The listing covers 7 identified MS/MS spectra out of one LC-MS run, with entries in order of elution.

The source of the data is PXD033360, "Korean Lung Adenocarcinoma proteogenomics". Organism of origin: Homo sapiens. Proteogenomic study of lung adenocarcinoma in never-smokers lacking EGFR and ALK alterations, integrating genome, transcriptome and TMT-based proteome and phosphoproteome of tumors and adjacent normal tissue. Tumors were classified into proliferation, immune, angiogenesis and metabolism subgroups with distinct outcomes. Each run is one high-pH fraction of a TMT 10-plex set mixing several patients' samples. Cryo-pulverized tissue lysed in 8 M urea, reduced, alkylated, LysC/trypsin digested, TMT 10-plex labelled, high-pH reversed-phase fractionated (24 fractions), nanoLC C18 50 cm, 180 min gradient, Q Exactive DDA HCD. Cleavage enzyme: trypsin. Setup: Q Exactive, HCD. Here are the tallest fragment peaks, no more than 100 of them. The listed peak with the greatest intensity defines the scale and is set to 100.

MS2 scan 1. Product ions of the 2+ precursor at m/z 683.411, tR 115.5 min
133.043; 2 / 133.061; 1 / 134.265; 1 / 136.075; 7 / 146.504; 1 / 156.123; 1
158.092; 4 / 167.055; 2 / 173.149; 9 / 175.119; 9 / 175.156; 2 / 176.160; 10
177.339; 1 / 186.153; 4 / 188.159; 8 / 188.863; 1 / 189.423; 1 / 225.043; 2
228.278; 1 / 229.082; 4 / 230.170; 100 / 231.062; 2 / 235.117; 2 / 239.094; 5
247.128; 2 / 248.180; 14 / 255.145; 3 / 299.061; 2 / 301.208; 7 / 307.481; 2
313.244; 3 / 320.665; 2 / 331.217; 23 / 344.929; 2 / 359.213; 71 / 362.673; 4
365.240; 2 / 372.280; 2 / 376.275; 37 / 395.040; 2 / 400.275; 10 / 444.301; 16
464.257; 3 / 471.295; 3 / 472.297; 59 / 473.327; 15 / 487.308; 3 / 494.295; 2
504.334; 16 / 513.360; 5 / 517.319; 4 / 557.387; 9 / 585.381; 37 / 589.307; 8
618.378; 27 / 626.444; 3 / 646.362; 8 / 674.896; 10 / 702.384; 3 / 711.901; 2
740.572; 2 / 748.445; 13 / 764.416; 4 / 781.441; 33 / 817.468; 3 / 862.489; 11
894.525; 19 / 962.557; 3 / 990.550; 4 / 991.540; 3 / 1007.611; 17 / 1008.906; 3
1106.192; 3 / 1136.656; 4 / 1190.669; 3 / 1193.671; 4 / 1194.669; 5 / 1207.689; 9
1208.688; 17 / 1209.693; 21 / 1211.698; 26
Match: (+229.16)-ELIYNQK(+229.16)
Posterior probability: 0.99
Assignments: immonium Y 136.08, whole tag 230.17, a1 331.22, b1 359.21, y1 376.28, a2 444.30, b2 472.30, y2-NH3 487.31, y2 504.33, a3 557.39, b3 585.38, y3 618.38, precursor-NH3++ 674.90, b4 748.45, y4-NH3 764.42, y4 781.44, b5 862.49, y5 894.53, a6 962.56, b6 990.55, y6 1007.61

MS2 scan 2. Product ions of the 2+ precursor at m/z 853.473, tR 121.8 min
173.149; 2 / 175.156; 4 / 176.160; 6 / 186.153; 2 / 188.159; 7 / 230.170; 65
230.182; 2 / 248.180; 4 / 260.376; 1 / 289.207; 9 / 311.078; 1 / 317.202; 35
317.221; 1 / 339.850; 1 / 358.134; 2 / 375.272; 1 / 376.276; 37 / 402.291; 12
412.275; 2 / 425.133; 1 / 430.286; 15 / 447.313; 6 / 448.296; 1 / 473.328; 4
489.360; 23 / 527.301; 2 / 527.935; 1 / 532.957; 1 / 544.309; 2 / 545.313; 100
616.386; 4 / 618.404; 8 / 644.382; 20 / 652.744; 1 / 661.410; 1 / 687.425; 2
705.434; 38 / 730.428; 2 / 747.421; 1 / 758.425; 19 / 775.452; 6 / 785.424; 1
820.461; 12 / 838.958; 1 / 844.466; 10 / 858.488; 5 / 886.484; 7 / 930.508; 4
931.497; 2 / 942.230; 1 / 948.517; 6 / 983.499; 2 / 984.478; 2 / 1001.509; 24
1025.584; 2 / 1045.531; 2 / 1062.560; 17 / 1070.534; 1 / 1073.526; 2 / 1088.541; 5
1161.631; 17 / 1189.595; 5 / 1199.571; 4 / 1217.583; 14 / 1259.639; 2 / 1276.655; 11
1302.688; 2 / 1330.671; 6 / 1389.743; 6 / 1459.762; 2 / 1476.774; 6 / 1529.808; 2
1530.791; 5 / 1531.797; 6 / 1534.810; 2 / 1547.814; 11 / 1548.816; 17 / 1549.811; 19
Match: (+229.16)-SLDVNQDSELK(+229.16)
Posterior probability: 0.99
Assignments: whole tag 230.17, a1 289.21, b1 317.20, NQD internal 358.13, y1 376.28, a2 402.29, b2-H2O 412.28, b2 430.29, y2 489.36, b3-H2O 527.30, b3 545.31, a4 616.39, y3 618.40, b4 644.38, y4-H2O 687.43, y4 705.43, a5 730.43, b5 758.43, y5 820.46, precursor-H2O++ 844.47, a6 858.49, b6 886.48, y6-H2O 930.51, y6-NH3 931.50, y6 948.52, b7-H2O 983.50, b7-NH3 984.48, b7 1001.51, y7-NH3 1045.53, y7 1062.56, b8-H2O 1070.53, b8 1088.54, y8 1161.63, a9 1189.60, b9-H2O 1199.57, b9 1217.58, y9-NH3 1259.64, y9 1276.66, b10 1330.67, y10 1389.74

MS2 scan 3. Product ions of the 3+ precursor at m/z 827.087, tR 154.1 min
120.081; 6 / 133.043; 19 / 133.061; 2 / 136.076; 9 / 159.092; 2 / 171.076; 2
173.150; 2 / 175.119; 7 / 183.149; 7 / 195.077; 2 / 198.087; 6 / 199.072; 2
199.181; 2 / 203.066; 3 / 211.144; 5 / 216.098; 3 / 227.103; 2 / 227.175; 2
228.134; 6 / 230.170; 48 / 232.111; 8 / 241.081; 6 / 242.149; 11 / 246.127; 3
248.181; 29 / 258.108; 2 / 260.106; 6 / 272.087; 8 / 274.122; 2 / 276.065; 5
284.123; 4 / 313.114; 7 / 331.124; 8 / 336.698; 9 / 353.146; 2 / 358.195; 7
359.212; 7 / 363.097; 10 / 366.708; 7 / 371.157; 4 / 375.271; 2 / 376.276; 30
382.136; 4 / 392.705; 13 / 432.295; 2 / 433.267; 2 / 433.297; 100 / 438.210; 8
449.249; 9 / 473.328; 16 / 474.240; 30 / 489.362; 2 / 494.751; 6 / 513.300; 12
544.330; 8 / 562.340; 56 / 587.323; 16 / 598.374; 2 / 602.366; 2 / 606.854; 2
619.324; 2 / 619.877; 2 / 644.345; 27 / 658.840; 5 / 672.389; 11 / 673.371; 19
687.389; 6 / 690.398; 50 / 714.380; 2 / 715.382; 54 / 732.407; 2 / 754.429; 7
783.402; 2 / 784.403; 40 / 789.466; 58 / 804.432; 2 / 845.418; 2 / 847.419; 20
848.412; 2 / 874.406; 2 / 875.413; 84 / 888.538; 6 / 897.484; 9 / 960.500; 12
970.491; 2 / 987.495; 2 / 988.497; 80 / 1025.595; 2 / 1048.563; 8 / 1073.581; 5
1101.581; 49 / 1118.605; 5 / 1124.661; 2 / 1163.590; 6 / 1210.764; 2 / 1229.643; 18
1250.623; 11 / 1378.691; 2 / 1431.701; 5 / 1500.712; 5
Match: (+229.16)-EDLGAC(+57.02)LLQSDC(+57.02)VVQEGK(+229.16)
Posterior probability: 0.99
Assignments: immonium C(cam) 133.04, QS-H2O internal 198.09, LL-CO internal 199.18, SD internal 203.07, QS internal 216.10, LL internal 227.18, VQ internal 228.13, whole tag 230.17, C(+57.02)V-CO internal 232.11, LQ internal 242.15, C(+57.02)L-CO internal 246.13, QE internal 258.11, C(+57.02)V internal 260.11, C(+57.02)L internal 274.12, DC(+57.02) internal 276.07, QSD-H2O internal 313.11, QSD internal 331.12, y4-H2O++ 336.70, b1 359.21, SDC(+57.02) internal 363.10, y1 376.28, y2 433.30, b2 474.24, y3-H2O 544.33, y3 562.34, b3 587.32, b4 644.35, y4-H2O 672.39, y4-NH3 673.37, a5 687.39, y4 690.40, b5 715.38, y5 789.47, a6 847.42, b6 875.41, y6 888.54, a7 960.50, b7-H2O 970.49, b7 988.50, y7 1048.56, a8 1073.58, b8 1101.58, y8 1163.59, b9 1229.64, y9 1250.62, y10 1378.69, b11 1431.70

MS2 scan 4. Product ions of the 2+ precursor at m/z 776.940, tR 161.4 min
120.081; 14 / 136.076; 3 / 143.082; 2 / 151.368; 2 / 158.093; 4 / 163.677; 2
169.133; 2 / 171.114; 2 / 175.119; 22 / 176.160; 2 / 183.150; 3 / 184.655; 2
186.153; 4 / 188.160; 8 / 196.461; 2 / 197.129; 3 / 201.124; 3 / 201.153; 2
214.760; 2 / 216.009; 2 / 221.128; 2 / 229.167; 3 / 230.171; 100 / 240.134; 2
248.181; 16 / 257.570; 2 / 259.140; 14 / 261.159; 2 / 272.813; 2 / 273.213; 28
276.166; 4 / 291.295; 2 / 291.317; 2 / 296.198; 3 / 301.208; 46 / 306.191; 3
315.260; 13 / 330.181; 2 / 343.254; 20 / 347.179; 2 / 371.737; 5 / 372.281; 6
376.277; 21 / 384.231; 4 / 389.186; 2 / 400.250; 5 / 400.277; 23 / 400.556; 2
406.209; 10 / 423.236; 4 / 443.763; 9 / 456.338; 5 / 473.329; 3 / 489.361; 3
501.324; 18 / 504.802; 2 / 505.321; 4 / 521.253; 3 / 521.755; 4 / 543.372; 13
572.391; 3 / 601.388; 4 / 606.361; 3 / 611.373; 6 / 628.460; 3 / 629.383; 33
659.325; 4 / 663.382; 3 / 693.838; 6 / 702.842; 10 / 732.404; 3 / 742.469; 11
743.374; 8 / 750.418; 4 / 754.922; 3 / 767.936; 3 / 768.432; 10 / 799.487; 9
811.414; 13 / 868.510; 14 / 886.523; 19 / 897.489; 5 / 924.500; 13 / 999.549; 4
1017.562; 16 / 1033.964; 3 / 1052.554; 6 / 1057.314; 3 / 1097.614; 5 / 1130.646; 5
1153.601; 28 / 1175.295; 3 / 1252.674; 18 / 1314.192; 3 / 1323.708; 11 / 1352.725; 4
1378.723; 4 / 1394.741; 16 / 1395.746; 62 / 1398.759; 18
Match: (+229.16)-AVTQLGSMLFTR
Posterior probability: 0.99
Assignments: immonium F 120.08, y1-NH3 158.09, LG internal 171.11, y1 175.12, VT internal 201.12, whole tag 230.17, y2-NH3 259.14, LF internal 261.16, a1 273.21, y2 276.17, b1 301.21, a2 372.28, LGSM internal 389.19, b2 400.28, y7++ 406.21, y3 423.24, a3 473.33, b3 501.32, a4 601.39, b4-H2O 611.37, b4 629.38, b5 742.47, precursor-H2O++ 767.94, precursor-NH3++ 768.43, b6 799.49, y7 811.41, b7-H2O 868.51, b7 886.52, y8 924.50, b8-H2O 999.55, b8 1017.56, y9 1052.55, b9 1130.65, y10 1153.60, y11 1252.67

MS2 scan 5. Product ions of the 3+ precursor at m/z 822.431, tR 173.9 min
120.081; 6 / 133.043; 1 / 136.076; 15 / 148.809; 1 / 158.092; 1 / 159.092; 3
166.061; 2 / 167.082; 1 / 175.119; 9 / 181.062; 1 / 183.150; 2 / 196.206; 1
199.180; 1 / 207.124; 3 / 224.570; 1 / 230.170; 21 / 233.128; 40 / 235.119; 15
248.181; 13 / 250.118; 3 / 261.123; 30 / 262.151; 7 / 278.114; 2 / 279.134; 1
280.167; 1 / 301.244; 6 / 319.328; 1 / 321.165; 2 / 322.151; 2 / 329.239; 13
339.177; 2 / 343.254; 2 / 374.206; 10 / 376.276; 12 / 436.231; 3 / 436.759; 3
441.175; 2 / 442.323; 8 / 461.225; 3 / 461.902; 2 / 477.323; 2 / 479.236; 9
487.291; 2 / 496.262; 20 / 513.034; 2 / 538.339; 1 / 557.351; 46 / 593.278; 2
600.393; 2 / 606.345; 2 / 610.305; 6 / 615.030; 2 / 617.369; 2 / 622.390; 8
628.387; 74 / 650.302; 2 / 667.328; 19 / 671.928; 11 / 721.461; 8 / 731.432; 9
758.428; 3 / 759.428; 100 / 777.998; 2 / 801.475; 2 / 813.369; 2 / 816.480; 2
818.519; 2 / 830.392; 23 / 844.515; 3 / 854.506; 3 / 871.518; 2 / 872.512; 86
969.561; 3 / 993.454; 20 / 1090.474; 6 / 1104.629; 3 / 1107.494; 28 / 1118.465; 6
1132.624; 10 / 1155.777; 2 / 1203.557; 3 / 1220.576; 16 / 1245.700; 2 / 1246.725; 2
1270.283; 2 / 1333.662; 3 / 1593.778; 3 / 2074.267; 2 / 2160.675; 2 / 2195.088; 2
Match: (+229.16)-VLDAMLPYLINYYGNPHSR
Posterior probability: 0.99
Assignments: immonium Y 136.08, y1-NH3 158.09, y1 175.12, PH-CO internal 207.12, whole tag 230.17, PY-CO internal 233.13, PH internal 235.12, NY-CO internal 250.12, PY internal 261.12, y2 262.15, NY internal 278.11, a1 301.24, PHS internal 322.15, b1 329.24, LPY internal 374.21, NYY internal 441.18, b2 442.32, y4-NH3 479.24, LPYL internal 487.29, y4 496.26, b3 557.35, y5-NH3 593.28, a4 600.39, y5 610.31, b4 628.39, y6-NH3 650.30, y6 667.33, a5 731.43, b5 759.43, y7-NH3 813.37, y7 830.39, a6 844.52, b6-H2O 854.51, b6 872.51, b7 969.56, y8 993.45, y9-NH3 1090.47, a8 1104.63, y9 1107.49, b8 1132.62, y10-NH3 1203.56, y10 1220.58, b9 1245.70, y11 1333.66, y13 1593.78

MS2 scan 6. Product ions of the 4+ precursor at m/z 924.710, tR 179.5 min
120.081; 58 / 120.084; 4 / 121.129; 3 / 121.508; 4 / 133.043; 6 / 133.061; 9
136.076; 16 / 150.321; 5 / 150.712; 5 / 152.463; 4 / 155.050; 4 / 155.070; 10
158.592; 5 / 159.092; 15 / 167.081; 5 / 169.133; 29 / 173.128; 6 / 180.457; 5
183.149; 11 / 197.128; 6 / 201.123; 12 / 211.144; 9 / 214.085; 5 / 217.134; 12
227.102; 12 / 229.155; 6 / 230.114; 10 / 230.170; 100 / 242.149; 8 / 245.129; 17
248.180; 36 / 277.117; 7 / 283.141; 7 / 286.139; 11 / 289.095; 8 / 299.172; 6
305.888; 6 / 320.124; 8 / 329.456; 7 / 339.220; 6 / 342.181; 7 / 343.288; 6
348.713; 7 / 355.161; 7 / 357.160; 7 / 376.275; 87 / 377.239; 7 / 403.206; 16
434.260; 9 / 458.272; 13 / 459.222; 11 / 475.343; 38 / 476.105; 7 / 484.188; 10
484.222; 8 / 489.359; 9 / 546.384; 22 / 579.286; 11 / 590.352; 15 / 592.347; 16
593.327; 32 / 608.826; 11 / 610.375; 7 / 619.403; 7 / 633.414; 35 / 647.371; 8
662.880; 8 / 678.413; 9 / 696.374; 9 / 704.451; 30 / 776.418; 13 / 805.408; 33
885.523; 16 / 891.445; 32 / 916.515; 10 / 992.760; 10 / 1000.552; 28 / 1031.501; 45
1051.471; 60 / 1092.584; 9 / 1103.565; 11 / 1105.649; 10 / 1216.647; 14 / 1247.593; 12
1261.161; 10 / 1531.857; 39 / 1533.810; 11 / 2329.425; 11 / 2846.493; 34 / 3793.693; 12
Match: (+229.16)-FNVGEDC(+57.02)PVFDGLFEFC(+57.02)QLSTGGSVASAVK(+229.16)
Posterior probability: 0.90
Assignments: immonium F 120.08, immonium C(cam) 133.04, ASA internal 230.11, whole tag 230.17, VGE internal 286.14, FDG internal 320.12, C(+57.02)PV internal 357.16, y1 376.28, b1 377.24, PVFD internal 459.22, y2 475.34, y3 546.38, b3 590.35, y4 633.41, b4 647.37, y5 704.45, b5 776.42, b6 891.45, b7 1051.47, y10 1105.65, b9 1247.59

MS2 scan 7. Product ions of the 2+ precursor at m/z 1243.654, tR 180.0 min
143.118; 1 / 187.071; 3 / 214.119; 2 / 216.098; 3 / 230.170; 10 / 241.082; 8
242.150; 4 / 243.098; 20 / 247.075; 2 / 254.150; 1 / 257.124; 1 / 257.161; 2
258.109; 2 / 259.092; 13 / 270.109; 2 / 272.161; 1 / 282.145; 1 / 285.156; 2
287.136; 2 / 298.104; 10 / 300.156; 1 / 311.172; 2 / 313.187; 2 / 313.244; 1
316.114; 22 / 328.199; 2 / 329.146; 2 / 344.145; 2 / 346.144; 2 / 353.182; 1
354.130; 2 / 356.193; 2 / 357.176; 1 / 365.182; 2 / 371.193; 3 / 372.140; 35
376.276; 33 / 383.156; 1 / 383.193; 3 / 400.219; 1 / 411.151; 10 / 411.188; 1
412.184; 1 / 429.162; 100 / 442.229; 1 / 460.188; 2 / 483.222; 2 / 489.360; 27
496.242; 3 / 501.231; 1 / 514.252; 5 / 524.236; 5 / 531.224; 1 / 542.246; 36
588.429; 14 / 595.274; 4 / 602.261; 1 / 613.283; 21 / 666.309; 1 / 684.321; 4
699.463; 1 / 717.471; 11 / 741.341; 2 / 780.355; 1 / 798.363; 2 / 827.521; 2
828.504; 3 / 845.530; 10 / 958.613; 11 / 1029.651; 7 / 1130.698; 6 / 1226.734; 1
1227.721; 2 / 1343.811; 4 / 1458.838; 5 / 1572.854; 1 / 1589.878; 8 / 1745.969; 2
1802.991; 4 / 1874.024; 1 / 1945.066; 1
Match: (+42.01)-AEEGIAAGGVMDVNTALQEVLK(+229.16)
Posterior probability: 0.99
Assignments: EG internal 187.07, VN internal 214.12, NT internal 216.10, whole tag 230.17, EE-H2O internal 241.08, LQ internal 242.15, b2 243.10, MD internal 247.08, AAGG internal 257.12, QE internal 258.11, EE internal 259.09, EGI-H2O internal 282.15, AGGV internal 285.16, NTA internal 287.14, EEG-H2O internal 298.10, EGI internal 300.16, ALQ internal 313.19, EEG internal 316.11, DVN internal 329.15, a3 344.15, VMD internal 346.14, LQE-H2O internal 353.18, b3-H2O 354.13, QEV internal 357.18, LQE internal 371.19, b3 372.14, y1 376.28, NTAL internal 400.22, b4-H2O 411.15, b4 429.16, ALQE internal 442.23, MDVN internal 460.19, y2 489.36, a5 514.25, b5-H2O 524.24, b5 542.25, y3 588.43, b6-H2O 595.27, b6 613.28, b7-H2O 666.31, b7 684.32, y4-H2O 699.46, y4 717.47, b8 741.34, b9-H2O 780.36, b9 798.36, y5-H2O 827.52, y5-NH3 828.50, y5 845.53, y6 958.61, y7 1029.65, y8 1130.70, y9-H2O 1226.73, y9-NH3 1227.72, y10 1343.81, y11 1458.84, y12-NH3 1572.85, y12 1589.88, y14 1745.97, y15 1802.99, y16 1874.02, y17 1945.07